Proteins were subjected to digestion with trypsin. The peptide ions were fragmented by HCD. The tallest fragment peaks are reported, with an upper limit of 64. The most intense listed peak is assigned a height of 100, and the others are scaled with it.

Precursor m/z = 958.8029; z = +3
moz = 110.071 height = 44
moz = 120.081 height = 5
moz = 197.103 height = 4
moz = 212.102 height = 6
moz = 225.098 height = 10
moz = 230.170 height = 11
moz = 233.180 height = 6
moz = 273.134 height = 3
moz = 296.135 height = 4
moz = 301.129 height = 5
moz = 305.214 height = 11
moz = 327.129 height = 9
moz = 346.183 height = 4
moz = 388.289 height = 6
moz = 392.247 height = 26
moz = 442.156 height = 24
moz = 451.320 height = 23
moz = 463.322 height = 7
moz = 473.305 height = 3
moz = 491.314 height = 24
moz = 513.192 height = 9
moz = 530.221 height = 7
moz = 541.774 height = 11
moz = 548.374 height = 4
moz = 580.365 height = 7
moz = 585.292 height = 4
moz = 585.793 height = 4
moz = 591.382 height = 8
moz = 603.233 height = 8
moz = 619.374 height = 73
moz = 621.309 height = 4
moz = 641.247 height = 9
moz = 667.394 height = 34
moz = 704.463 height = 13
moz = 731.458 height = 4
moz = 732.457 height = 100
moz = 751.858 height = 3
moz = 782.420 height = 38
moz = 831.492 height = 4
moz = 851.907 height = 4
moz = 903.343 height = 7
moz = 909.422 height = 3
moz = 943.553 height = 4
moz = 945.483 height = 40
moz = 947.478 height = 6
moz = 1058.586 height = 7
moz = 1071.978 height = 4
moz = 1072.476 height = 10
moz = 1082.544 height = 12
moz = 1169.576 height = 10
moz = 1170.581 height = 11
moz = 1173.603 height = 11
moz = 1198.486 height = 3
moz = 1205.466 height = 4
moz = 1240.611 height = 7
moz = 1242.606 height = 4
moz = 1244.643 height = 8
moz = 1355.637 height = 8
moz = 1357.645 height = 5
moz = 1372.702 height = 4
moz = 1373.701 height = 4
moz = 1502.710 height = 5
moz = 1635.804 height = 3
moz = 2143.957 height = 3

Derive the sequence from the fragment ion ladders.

For precursor m/z 958.8029 and charge 3+: neutral mass 2873.387 Da.

y ions: C-terminus first, starting mass water plus a proton (19.018):
y1 451.320: +432.302 = K(+304.21)
y2 580.365: +129.045 = E
y3 667.394: +87.029 = S
y4 782.420: +115.026 = D
y5 945.483: +163.063 = Y
y6 1082.544: +137.061 = H
y7 1169.576: +87.032 = S
y8 1240.611: +71.035 = A
y9 1355.637: +115.026 = D
y10 1502.710: +147.073 = F
Last y -> MH+ (whole peptide): 1371.68 = a gap (residues unknown)

For the b series, read from the N-terminus and start from a proton (1.007):
b1 392.247: +391.240 = S with the terminal +304.21
b2 491.314: +99.067 = V
b3 619.374: +128.060 = Q
b4 732.457: +113.083 = L/I
b6 943.553: +211.096 = a gap that fits N + P (order open)
b7 1058.586: +115.033 = D
b8 1173.603: +115.017 = D
b9 1244.643: +71.040 = A
b10 1372.702: +128.059 = Q

That gives (tmtpro)-SVQL[211.096]DDAQFDASHYDSEK(tmtpro); these steps do not settle the rest. Each L may be isoleucine.

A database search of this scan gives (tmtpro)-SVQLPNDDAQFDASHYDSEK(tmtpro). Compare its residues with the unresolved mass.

211.096: PN, 211.096 by calculation
The whole peptide comes to 2873.396 Da, against 2873.387 measured.

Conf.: 0.99
Fragment ions:
110.071,Imm-H
120.081,Imm-F
197.103,internal SH-CO
212.102,internal PN
225.098,internal SH
273.134,internal HY-CO
296.135,internal ASH
301.129,internal HY
305.214,whole tag
327.129,internal PND
392.247,b1
442.156,internal PNDD
451.320,y1
463.322,a2
473.305,b2-H2O
491.314,b2
513.192,internal PNDDA
541.774,y6 2+
580.365,y2
585.292,y7 2+
585.793,y7 2+ iso1
591.382,a3
619.374,b3
667.394,y3
704.463,a4
732.457,b4
751.858,y10 2+
782.420,y4
943.553,b6
945.483,y5
1058.586,b7
1071.978,y16 2+
1082.544,y6
1169.576,y7
1170.581,y7 iso1
1173.603,b8
1240.611,y8
1244.643,b9
1355.637,y9
1372.702,b10
1373.701,b10 iso1
1502.710,y10